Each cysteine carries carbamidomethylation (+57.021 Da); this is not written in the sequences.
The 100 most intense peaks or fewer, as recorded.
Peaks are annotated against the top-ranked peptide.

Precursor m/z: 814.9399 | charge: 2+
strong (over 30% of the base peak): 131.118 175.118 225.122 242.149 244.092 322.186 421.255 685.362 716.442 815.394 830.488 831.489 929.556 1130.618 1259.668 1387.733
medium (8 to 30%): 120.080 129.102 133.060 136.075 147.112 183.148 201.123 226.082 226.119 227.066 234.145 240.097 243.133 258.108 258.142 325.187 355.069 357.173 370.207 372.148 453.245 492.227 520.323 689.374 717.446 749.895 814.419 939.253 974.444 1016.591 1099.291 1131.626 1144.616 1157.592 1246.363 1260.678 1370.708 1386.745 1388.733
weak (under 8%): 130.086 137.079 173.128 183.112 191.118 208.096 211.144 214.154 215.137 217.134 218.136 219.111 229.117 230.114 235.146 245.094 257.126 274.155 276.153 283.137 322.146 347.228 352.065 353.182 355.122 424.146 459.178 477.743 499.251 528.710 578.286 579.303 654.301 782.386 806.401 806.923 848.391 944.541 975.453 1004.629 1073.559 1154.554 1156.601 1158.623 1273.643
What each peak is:
mz,ion
175.118,y1+
322.186,y2+
421.255,y3+
520.323,y4+
716.442,y6+
830.488,y7+
929.556,y8+
1016.591,y9+
1130.618,y10+
1259.668,y11+
1387.733,y12+
242.149,b2+
370.207,b3+
499.251,b4+
1370.708,y12-NH3+
685.362,y12-H2O++
225.122,b2-NH3+
353.182,b3-NH3+
214.154,a2+
226.082,int. EN-H2O
230.114,int. QE-CO
240.097,int. QE-H2O
244.092,int. EN
257.126,int. QQ
258.108,int. QE
372.148,int. QEN
120.080,F immonium
245.094,int. EN isotope
717.446,y6+ isotope
831.489,y7+ isotope
1131.626,y10+ isotope
1260.678,y11+ isotope
1388.733,y12+ isotope
ID: LQQENSVNPVVVFR (almost certain)
Chemical formula: C72H117N21O22 | Calculated monoisotopic mass: 1627.8682 Da | Share of listed intensity explained: 59% | Backbone bonds with an ion: 11 of 13 | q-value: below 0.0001 | Protein: Pyridoxal-dependent decarboxylase domain-containing protein 1 (TRIADDRAFT_53620, B3RPQ2) | Location: 371-384 | Order taken from the database: L1-Q2, P9-V10

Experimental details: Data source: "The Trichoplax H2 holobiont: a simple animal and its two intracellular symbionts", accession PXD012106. The sample analysed here came from Trichoplax sp. H2. Sample conditions: material: whole animals. Protease: trypsin. Instrument: Q Exactive; fragmentation: HCD.